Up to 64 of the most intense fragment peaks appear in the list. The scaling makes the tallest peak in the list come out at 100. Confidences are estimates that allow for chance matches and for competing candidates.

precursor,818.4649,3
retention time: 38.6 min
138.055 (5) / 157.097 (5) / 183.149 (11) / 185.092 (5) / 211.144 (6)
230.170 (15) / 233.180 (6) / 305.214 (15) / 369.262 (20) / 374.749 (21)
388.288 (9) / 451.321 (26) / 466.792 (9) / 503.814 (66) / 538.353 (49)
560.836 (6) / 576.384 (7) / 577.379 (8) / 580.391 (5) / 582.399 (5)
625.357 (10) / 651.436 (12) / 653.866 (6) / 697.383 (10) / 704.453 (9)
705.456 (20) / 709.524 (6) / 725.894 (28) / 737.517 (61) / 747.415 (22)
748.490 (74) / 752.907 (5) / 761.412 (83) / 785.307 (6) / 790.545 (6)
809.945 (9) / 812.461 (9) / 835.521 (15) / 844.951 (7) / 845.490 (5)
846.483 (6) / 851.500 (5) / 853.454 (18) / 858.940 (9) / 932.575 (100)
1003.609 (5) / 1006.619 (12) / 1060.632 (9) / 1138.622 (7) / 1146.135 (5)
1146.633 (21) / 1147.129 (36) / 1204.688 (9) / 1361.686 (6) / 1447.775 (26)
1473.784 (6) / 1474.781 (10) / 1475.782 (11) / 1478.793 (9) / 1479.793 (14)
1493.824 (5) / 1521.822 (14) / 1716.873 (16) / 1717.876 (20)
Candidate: [+304.2071]-K[+304.2071]PGN[+0.9840]NEGSGAPSPLSK[+304.2071]
Conf.: confident
Mods: a TMTpro tag on the N-terminus, a TMTpro tag on K1, deamidation on N4 and a TMTpro tag on K16 | Elemental formula: C88[13C]21H180N22[15N]6O34 | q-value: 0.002 | Organism: Mus musculus
Annotation:
451.321  y1 +K[+304.2071]
538.353  y2 +S
651.436  y3 +L
748.490  y4 +P
374.749  y4^2
835.521  y5 +S
932.575  y6 +P
466.792  y6^2
1003.609  y7 +A
1060.632  y8 +G
1204.688  y10 +GS
1447.775  y12 +NE
1716.873  y15 +PGN[+0.9840]
858.940  y15^2
737.517  b1 +[+304.2071]-K[+304.2071]
369.262  b1^2
1006.619  b4 +PGN[+0.9840]
503.814  b4^2
560.836  b5^2 +N
625.357  b6^2 +E
653.866  b7^2 +G
697.383  b8^2 +S
725.894  b9^2 +G
1521.822  b10 +A
761.412  b10^2
809.945  b11^2 +P
853.454  b12^2 +S
709.524  a1
1493.824  a10
812.461  parent-H2O^3
157.097  PS-CO internal
183.149  PL-CO internal
185.092  PS internal
211.144  PL internal
305.214  intact tag
1717.876  y15 M+1

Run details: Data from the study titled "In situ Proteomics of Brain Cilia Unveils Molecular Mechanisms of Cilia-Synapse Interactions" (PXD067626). Biological source: Mus musculus. Sample details: extract: streptavidin-enriched biotinylated proteins; fraction: fraction 7. Proteins were digested with trypsin. Fragmentation was carried out by HCD.